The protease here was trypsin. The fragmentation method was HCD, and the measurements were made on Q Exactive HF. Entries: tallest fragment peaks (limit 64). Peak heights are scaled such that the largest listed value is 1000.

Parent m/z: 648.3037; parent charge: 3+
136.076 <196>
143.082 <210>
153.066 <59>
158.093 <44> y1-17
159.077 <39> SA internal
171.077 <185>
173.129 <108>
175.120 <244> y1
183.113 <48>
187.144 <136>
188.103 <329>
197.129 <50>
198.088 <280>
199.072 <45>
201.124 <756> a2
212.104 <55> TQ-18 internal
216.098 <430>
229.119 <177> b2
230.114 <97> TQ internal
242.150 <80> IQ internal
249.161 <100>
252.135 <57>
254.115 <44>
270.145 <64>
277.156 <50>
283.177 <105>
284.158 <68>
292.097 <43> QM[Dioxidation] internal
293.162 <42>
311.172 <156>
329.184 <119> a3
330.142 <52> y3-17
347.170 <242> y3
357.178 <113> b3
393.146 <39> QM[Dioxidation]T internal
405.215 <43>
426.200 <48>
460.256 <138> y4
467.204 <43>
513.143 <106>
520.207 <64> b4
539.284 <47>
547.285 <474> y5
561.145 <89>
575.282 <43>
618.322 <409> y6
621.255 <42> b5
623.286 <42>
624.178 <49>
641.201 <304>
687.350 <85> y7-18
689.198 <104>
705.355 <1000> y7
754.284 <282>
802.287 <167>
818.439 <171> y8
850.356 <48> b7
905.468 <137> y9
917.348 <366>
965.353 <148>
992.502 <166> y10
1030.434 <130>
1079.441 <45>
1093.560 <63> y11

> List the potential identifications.
DIQM[Dioxidation]TQTTSSLSASLGDR, probability 0.90

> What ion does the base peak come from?
m/z 705.355 is labelled y7, which refers to the last 7 residues (SASLGDR), charge 1+.

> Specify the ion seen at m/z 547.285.
What appears at m/z 547.285 is y5, namely the last 5 residues (SLGDR), charge 1+.

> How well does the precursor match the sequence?
The theoretical m/z is 648.3056, which gives an error of -2.9 ppm.